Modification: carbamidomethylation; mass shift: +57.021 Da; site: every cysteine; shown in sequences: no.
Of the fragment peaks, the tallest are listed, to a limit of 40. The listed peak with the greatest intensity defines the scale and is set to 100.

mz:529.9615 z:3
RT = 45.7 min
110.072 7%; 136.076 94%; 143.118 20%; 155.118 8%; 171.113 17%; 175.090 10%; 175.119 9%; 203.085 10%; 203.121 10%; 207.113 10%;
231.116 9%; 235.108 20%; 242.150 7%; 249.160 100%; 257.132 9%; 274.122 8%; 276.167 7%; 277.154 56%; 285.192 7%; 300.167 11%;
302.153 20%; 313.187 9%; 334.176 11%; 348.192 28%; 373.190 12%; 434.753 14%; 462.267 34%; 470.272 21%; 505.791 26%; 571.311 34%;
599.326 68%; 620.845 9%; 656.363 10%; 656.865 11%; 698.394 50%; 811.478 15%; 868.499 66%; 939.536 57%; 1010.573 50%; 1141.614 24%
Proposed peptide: IYAVMAAGLVHSVTR
Assignment confidence: confident, 99%
Not ruled out: n/a
Mods: none
Elemental formula: C71H118N20O19S
Calculated mass: 1586.8603 Da
Error: +1.5 ppm
Cleavages seen: 12 of 14
Source protein: Protein Wnt-16 (WNT16, Q9UBV4)
Taxon: Homo sapiens
Neutral mass: 1586.863 Da
Order taken from the database: I1-Y2, S12-V13
Ion assignments:
- 110.072: imm. H
- 136.076: imm. Y
- 143.118: AV-CO internal
- 171.113: AV internal
- 175.090: MA-CO internal
- 175.119: y1
- 203.085: MA internal
- 203.121: VM-CO internal
- 207.113: YA-CO internal
- 231.116: VM internal
- 235.108: YA internal
- 242.150: AGL internal
- 249.160: a2
- 274.122: MAA internal
- 276.167: y2
- 277.154: b2
- 300.167: y5++
- 302.153: AVM internal
- 313.187: AAGL internal
- 334.176: YAV internal
- 348.192: b3
- 373.190: AVMA internal
- 434.753: y8++
- 462.267: y4
- 470.272: y9++
- 505.791: y10++
- 571.311: y11++
- 599.326: y5
- 620.845: y12++
- 656.363: y13++
- 656.865: y13++ isotope
- 698.394: y6
- 811.478: y7
- 868.499: y8
- 939.536: y9
- 1010.573: y10
- 1141.614: y11

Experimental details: Species of origin: Homo sapiens. Precursor fragmentation: HCD.